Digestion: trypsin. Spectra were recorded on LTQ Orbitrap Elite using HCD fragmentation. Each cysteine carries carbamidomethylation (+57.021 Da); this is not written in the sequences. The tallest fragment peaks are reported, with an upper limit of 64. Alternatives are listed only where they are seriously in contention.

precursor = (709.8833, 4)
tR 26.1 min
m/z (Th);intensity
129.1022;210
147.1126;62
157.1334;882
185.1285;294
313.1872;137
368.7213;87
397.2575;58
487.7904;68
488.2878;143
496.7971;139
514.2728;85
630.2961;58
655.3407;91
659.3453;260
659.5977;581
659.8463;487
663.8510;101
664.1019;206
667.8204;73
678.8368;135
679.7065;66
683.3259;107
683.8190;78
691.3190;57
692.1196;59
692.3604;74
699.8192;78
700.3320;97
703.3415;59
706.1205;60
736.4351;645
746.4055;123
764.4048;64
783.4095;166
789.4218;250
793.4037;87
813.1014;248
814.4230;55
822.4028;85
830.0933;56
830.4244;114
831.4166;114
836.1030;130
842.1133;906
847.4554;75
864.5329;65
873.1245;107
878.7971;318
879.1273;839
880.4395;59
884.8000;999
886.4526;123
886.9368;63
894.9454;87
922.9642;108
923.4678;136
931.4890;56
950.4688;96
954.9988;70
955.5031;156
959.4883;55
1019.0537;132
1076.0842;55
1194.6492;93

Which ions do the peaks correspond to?
| m/z | ion |
|---|---|
| 147.1126 | y1 |
| 397.2575 | y3 |
| 736.4351 | y6 |
| 368.7213 | y6++ |
| 864.5329 | y7 |
| 496.7971 | y8++ |
| 1194.6492 | y10 |
| 783.4095 | y13++ |
| 847.4554 | y14++ |
| 954.9988 | y16++ |
| 1019.0537 | y17++ |
| 679.7065 | y17+++ |
| 746.4055 | y19+++ |
| 789.4218 | y20+++ |
| 813.1014 | y21+++ |
| 842.1133 | y22+++ |
| 884.8000 | y23+++ |
| 663.8510 | y23++++ |
| 692.1196 | y24++++ |
| 185.1285 | b2 |
| 313.1872 | b3 |
| 922.9642 | b17++ |
| 129.1022 | y1-H2O |
| 487.7904 | y8-H2O++ |
| 488.2878 | y8-NH3++ |
| 692.3604 | b13-NH3++ |
| 157.1334 | a2 |
| 664.1019 | y23++++ 13C |
| 923.4678 | b17++ 13C |
| 955.5031 | y16++ 13C |

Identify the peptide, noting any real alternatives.
AIQSAESIKSQKEEISDQKPIEHIK
Probability: 99%